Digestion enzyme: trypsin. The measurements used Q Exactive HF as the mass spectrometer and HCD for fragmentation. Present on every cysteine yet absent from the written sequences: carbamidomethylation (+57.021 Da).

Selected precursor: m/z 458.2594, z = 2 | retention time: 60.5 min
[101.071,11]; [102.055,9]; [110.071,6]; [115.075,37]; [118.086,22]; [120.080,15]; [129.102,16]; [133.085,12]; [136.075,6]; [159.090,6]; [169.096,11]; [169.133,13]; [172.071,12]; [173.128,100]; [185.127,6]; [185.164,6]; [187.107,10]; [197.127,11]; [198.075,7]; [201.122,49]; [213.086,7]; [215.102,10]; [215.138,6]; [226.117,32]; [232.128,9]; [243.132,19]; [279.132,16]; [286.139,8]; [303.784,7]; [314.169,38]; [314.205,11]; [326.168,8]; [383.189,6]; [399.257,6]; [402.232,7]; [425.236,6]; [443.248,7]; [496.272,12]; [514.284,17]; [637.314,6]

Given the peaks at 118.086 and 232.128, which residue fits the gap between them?
It works out to 114.042, which fits asparagine (N) (residue mass 114.043).

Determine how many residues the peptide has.
Its length is 9 residues.

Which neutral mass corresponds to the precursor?
Subtract 1.00728 from the m/z and multiply the result by 2: 914.504 Da.

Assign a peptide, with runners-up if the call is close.
TVLEALGNV
Match confidence: high

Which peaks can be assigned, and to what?
173.128	a2
201.122	b2
314.169	LEA internal
118.086	y1
243.132	LE internal
514.284	b5
496.272	b5-H2O
172.071	GN internal
314.205	b3
215.102	y2-NH3
232.128	y2
102.055	immonium E
443.248	b4
402.232	y4
425.236	b4-H2O
215.138	LE-CO internal
185.127	AL internal

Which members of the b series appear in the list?
b2, b3, b4 and b5.

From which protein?
DELTA-actitoxin-Ate1a (P61915, Actinia tenebrosa), residues 56 to 64 (other genes whose proteins hold it: 2).

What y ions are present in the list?
y1, y2 and y4.

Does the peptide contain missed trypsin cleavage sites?
No site was missed.